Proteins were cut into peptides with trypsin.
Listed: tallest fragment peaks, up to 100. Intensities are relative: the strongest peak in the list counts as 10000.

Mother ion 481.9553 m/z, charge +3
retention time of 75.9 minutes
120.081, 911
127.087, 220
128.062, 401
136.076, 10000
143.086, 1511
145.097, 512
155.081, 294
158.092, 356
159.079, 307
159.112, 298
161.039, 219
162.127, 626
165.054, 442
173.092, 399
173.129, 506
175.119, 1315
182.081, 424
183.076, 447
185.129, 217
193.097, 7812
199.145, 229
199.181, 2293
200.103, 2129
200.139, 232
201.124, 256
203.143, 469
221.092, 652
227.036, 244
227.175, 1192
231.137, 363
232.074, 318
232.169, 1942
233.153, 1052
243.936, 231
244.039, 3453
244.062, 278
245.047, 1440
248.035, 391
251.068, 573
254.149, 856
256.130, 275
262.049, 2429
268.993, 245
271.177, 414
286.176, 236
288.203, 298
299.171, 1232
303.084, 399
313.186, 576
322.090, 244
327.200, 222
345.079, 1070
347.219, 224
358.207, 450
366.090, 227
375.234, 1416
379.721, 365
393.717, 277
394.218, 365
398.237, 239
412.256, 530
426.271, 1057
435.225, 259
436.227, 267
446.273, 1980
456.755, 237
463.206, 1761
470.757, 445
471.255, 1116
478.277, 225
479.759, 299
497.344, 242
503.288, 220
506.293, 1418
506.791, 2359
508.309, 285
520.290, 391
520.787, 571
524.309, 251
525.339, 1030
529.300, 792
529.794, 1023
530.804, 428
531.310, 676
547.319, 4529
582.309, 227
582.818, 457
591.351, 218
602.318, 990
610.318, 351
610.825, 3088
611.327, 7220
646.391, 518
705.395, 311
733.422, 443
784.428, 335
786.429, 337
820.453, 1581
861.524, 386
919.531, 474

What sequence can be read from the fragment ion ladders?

The precursor appears at m/z 481.9553 with charge 3+; its neutral mass is 1442.844 Da.

y series, C-terminal residue first, counted from water plus a proton (19.018):
y1 175.119: +156.101 = R
y2 288.203: +113.084 = L/I
y3 375.234: +87.031 = S
y4 446.273: +71.039 = A
y5 547.319: +101.046 = T
y6 646.391: +99.072 = V
y7 733.422: +87.031 = S
y8 820.453: +87.031 = S
y9 919.531: +99.078 = V
Subtracting the last y ion from MH+: 524.32 = a stretch of undetermined residues

b series from the N-terminal end, starting value H+ (1.007):
b2 227.175: +226.168 = tentatively L/I + L/I
b4 426.271: +199.096 = a gap that may be A + Q (this step gives no order)
b5 525.339: +99.068 = V

The steps fix (226.168 Da)(199.096 Da)VVSSVTASLR, where a mass stands for residues that they leave open. Any L could be I.

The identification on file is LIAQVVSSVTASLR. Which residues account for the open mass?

Gap 226.168 -> LI (226.168)
Gap 199.096 -> AQ (199.096)
Total: 1442.846 Da calculated, 1442.844 Da from the precursor.

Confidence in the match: 99%
Fragment assignments: 158.09 y1-NH3 | 175.12 y1 | 199.18 a2 | 227.18 b2 | 271.18 y2-NH3 | 286.18 int. VVS | 288.20 y2 | 299.17 int. AQV | 313.19 int. IAQ | 358.21 y3-NH3 | 375.23 y3 | 412.26 int. IAQV | 426.27 b4 | 446.27 y4 | 497.34 a5 | 508.31 b5-NH3 | 525.34 b5 | 547.32 y5 | 646.39 y6 | 733.42 y7 | 820.45 y8 | 919.53 y9